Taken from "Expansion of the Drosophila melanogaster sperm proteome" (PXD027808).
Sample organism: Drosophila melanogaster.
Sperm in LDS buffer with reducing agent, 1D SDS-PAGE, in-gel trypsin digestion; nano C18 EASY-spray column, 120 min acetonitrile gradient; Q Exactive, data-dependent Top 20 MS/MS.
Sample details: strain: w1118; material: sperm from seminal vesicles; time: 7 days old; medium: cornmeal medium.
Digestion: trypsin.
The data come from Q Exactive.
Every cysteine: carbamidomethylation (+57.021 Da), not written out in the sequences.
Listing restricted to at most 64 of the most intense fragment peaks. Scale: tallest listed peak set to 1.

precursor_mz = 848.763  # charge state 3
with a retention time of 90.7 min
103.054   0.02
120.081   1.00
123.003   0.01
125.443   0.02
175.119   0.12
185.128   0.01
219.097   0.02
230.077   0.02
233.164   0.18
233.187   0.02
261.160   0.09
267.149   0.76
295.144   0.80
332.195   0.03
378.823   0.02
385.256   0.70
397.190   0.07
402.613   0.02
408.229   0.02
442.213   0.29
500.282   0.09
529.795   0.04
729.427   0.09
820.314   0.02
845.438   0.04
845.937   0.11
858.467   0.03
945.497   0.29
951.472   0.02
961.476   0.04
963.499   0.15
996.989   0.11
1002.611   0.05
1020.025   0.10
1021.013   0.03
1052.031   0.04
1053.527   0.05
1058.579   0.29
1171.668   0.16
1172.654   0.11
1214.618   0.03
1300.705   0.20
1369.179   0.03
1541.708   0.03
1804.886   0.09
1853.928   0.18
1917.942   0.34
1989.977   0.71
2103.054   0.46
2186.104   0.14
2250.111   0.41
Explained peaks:
* 175.12 = y1 +R
* 385.26 = y3 +PL
* 500.28 = y4 +D
* 729.43 = y6 +TK
* 858.47 = y7 +E
* 945.50 = y8 +S
* 1058.58 = y9 +L
* 529.80 = y9++
* 1171.67 = y10 +I
* 1300.71 = y11 +E
* 845.44 = y14++ +EM(ox)L
* 1804.89 = y15 +D
* 1989.98 = y17 +AN
* 2103.05 = y18 +L
* 1052.03 = y18++
* 2250.11 = y19 +F
* 295.14 = b2 +FF
* 442.21 = b3 +F
* 951.47 = y16-NH3++
* 267.15 = a2
* 185.13 = internal-LA
* 230.08 = internal-ND
* 233.16 = internal-FL-CO
* 261.16 = internal-FL
* 332.20 = internal-FLA
* 408.23 = internal-FFL
* 120.08 = F immonium
Putative peptide: FFFLANDEM(ox)LEILSETKDPLR
Est. probability: 0.99
Monoisotopic mass: 2543.2618 Da; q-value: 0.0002; Source protein: Dynein heavy chain at 62B (Dhc62B, Q7KVA7); Location: 1015-1035; Organism: Drosophila melanogaster; Measured neutral mass: 2543.267 Da